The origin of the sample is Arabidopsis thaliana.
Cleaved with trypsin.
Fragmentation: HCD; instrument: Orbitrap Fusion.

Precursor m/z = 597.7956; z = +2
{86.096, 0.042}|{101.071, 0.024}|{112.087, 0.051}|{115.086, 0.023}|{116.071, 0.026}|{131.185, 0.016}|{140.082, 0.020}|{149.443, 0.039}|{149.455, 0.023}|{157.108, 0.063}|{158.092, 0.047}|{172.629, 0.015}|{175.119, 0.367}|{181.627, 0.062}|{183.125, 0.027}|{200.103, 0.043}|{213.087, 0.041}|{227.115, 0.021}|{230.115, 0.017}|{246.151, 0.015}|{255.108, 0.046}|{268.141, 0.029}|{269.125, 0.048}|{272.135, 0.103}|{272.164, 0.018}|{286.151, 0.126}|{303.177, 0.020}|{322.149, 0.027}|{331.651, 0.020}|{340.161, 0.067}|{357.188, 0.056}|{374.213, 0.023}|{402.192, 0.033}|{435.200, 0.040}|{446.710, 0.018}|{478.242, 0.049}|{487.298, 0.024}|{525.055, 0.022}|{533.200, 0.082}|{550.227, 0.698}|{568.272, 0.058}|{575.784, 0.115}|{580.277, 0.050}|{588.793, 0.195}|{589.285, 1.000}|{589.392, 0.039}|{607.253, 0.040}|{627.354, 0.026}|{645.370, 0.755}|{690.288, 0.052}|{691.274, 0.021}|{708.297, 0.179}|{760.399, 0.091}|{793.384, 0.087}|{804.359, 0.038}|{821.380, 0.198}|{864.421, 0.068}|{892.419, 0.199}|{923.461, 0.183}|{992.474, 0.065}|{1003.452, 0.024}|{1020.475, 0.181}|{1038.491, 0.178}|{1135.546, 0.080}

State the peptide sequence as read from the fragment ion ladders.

The 2+ precursor at m/z 597.7956 corresponds to a neutral mass of 1193.577 Da.

y series | from C-terminus | start H2O + H+ (19.018):
y1 175.119: +156.101 = R
y2 303.177: +128.058 = Q
y3 374.213: +71.036 = A
y4 487.298: +113.085 = L/I
y6 645.370: +158.072 = a gap consistent with A + S, or G + T
y7 760.399: +115.029 = D
y8 923.461: +163.062 = Y
y9 1038.491: +115.030 = D
From the last y ion up to MH+: 156.09 = R

b series | from N-terminus | start H+ (1.007):
b2 272.135: +271.128 = a gap consistent with D + R
b3 435.200: +163.065 = Y
b4 550.227: +115.027 = D
b5 607.253: +57.026 = G
b6 708.297: +101.044 = T
b7 821.380: +113.083 = L/I
b8 892.419: +71.039 = A
b9 1020.475: +128.056 = Q
The whole peptide (MH+ - H2O) lies 156.10 above the last b ion, matching R

The match is RDYDGTLAQR (calculated mass 1193.579 Da). The steps do not tell L from I, so the letters chosen there are not shown by the ladders.

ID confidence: 99%
What each peak is: 86.096 (L/I immonium) | 101.071 (Q immonium) | 112.087 (R-NH3 immonium) | 157.108 (y1-H2O) | 158.092 (y1-NH3) | 175.119 (y1) | 200.103 (internal-AQ) | 255.108 (b2-NH3) | 272.135 (b2) | 286.151 (y2-NH3) | 303.177 (y2) | 357.188 (y3-NH3) | 374.213 (y3) | 402.192 (b7-H2O²⁺) | 435.200 (b3) | 446.710 (b8²⁺) | 487.298 (y4) | 533.200 (b4-NH3) | 550.227 (b4) | 588.793 (precursor-H2O²⁺) | 589.285 (precursor-NH3²⁺) | 607.253 (b5) | 627.354 (y6-H2O) | 645.370 (y6) | 690.288 (b6-H2O) | 691.274 (b6-NH3) | 708.297 (b6) | 760.399 (y7) | 793.384 (a7) | 804.359 (b7-NH3) | 821.380 (b7) | 864.421 (a8) | 892.419 (b8) | 923.461 (y8) | 1003.452 (b9-NH3) | 1020.475 (b9) | 1038.491 (y9)